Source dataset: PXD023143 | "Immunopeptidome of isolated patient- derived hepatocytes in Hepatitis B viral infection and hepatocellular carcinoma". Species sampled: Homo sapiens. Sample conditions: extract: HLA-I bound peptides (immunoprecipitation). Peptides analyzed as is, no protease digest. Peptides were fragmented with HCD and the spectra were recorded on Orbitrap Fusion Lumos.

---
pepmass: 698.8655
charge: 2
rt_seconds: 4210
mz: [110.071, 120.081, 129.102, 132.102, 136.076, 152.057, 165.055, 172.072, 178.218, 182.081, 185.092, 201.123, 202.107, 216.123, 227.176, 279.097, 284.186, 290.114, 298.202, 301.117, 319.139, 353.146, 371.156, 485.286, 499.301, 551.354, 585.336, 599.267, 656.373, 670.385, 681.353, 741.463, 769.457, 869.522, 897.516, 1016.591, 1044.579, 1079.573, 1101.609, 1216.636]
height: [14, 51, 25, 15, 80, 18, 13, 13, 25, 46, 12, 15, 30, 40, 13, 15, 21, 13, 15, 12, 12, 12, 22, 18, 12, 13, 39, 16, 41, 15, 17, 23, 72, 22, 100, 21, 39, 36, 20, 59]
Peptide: VTDRLAIQFGNY
Estimated probability: 99%
Molecular formula: C63H97N17O19
Calculated monoisotopic mass: 1395.7147 Da
Precursor mass error: +1.3 ppm
Matched intensity: 57%
Bond coverage: 8 of 11
Source protein: Biglycan (BGN, P21810)
Protein's organism: Homo sapiens
Residues the ladder does not order: V1-T2, D3-L5
Matched peaks:
120.081	immonium F
136.076	immonium Y
172.072	int. GN
182.081	y1
201.123	b2
279.097	y2-NH3
319.139	int. FGN
353.146	y3
585.336	b5
656.373	b6
741.463	a7
769.457	b7
869.522	a8
897.516	b8
1016.591	a9
1044.579	b9
1101.609	b10